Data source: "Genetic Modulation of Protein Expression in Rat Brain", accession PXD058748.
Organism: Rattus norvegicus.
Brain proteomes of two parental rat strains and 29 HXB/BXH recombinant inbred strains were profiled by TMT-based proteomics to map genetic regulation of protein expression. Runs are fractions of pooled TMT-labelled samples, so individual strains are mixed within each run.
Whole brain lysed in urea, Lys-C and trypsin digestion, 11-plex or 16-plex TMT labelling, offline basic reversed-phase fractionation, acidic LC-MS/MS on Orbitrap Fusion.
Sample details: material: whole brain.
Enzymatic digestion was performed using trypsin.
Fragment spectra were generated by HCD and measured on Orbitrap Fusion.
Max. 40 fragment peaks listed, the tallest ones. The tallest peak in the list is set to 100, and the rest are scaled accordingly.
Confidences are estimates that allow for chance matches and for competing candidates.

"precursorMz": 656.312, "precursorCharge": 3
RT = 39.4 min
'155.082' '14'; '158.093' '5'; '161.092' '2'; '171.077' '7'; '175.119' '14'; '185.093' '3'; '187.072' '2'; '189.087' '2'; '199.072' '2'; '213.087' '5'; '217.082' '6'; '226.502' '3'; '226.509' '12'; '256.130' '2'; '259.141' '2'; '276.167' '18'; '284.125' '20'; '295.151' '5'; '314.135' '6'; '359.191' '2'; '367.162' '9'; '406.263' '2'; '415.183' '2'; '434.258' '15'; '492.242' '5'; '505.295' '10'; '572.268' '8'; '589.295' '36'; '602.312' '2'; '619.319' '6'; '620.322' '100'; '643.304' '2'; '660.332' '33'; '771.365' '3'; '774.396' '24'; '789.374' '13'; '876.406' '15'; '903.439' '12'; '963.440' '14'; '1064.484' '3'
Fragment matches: y1 at 175.119 | y2 at 276.167 | y4 at 492.242 | y5 at 589.295 | y5^2 at 295.151 | y6 at 660.332 | y7 at 789.374 | y8 at 876.406 | y9 at 963.440 | y10 at 1064.484 | b1 at 434.258 | b2 at 505.295 | b3 at 620.322 | b5 at 774.396 | b6 at 903.439 | y1-17 at 158.093 | y2-17 at 259.141 | y5-17 at 572.268 | y6-17 at 643.304 | y7-18 at 771.365 | b3-18 at 602.312 | a1 at 406.263 | internal-PG at 155.082 | internal-TS-28 at 161.092 | internal-TS-18 at 171.077 | internal-PS at 185.093 | internal-AD at 187.072 | internal-TS at 189.087 | internal-SE-18 at 199.072 | internal-DP at 213.087 | internal-SE at 217.082 | internal-APS at 256.130 | internal-ADP at 284.125 | internal-PSE at 314.135 | internal-PSET at 415.183
ID: (tmtpro)-EADPGETSSEAPSETR [99%]
Modifications: a TMTpro tag on the N-terminus; Monoisotopic mass: 1965.9088 Da; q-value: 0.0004; Protein's organism: Rattus norvegicus; Observed mass: 1965.914 Da; Order not fixed by the main ion series: P4-G5, S13-E14